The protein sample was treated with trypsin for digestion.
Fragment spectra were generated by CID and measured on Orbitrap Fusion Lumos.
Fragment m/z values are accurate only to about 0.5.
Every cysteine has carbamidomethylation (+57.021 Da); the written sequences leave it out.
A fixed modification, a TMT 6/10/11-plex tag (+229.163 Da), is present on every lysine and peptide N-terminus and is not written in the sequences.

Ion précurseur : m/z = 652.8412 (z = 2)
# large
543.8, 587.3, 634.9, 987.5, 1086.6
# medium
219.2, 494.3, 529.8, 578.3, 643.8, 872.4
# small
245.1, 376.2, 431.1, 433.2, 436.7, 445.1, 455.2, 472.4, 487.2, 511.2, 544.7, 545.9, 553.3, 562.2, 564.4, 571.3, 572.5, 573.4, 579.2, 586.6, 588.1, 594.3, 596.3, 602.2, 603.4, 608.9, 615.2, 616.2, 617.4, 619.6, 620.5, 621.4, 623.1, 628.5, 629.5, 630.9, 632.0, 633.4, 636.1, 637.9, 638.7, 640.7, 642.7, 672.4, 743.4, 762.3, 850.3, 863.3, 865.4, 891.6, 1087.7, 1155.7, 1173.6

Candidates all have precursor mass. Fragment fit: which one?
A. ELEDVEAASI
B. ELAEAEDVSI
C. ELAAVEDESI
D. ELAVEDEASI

Answer: B
Matched b and y ions stand at 4 for A, 13 for B, 6 for C and 7 for D.

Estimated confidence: near certain
Identified fragments: {"y2": 219.2, "y4": 433.2, "y5": 562.2, "y6": 633.4, "precursor-H2O²⁺": 643.8, "b4": 672.4, "b5": 743.4, "b6": 872.4, "b7": 987.5, "b8": 1086.6, "b8 iso1": 1087.7, "b9-H2O": 1155.7}